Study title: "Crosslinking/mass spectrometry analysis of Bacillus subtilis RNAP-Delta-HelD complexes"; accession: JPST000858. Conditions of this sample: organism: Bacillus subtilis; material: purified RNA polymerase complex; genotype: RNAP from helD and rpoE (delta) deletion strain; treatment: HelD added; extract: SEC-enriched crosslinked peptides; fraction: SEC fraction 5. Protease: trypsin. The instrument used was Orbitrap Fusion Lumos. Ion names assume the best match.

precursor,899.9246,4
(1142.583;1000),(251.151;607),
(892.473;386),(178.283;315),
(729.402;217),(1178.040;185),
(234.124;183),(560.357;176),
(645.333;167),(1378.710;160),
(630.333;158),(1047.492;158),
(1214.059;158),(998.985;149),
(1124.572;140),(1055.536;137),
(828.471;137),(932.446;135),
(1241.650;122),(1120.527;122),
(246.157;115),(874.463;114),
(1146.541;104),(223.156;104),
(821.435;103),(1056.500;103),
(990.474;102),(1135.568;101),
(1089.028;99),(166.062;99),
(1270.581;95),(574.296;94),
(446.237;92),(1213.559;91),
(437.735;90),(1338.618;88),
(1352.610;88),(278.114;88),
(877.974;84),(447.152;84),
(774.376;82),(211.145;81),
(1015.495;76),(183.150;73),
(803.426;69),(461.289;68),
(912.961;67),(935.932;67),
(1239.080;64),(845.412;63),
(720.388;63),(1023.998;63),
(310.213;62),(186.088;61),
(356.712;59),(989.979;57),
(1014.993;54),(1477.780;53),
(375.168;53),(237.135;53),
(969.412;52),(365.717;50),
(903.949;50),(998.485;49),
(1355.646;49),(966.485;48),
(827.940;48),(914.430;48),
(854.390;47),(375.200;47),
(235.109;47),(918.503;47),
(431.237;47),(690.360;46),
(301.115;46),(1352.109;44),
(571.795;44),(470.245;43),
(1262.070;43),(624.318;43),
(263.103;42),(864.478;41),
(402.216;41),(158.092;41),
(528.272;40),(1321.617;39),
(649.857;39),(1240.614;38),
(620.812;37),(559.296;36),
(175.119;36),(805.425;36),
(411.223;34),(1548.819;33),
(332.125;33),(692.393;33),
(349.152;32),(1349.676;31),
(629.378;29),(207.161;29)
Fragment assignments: 175.119 is y1 | 246.157 is y2 | 375.200 is y3 | 446.237 is y4 | 574.296 is y5 | 645.333 is y6 | 774.376 is y7 | 845.412 is y8 | 932.446 is y9 | 1142.583 is y11 | 571.795 is y11 2+ | 1241.650 is y12 | 1378.710 is y13 | 1477.780 is y14 | 1548.819 is y15 | 251.151 is b2 | 461.289 is b4 | 560.357 is b5 | 720.388 is b6 | 821.435 is b7 | 411.223 is b7 2+ | 892.473 is b8 | 1055.536 is b9 | 528.272 is b9 2+ | 1240.614 is b11 | 620.812 is b11 2+ | 1355.646 is b12 | 158.092 is y1-NH3 | 914.430 is y9-H2O | 1124.572 is y11-H2O | 803.426 is b7-H2O | 402.216 is b7-H2O 2+ | 874.463 is b8-H2O | 437.735 is b8-H2O 2+ | 1338.618 is b12-NH3 | 223.156 is a2 | 692.393 is a6 | 864.478 is a8 | 183.150 is internal-PL-CO | 186.088 is internal-NA | 211.145 is internal-PL | 235.109 is internal-AY | 237.135 is internal-VH | 263.103 is internal-DF | 278.114 is internal-YN | 301.115 is internal-NAD | 310.213 is internal-PLV | 349.152 is internal-AYN | 470.245 is internal-PLVC(+57.02)
Likeliest peptide: LHPLVC(+57.02)TAYNADFDGDQMAVHVPLSAEAQAEAR (confidence 99%)
Chemical formula: C155H238N44O51S2
Theoretical neutral mass: 3595.6824 Da
Explained intensity: 56%
Cleavages seen: 23 of 32
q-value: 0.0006
Observed mass: 3595.669 Da
Order taken from the database: L1-H2, P3-L4, N10-A11, F13-M18, P23-L24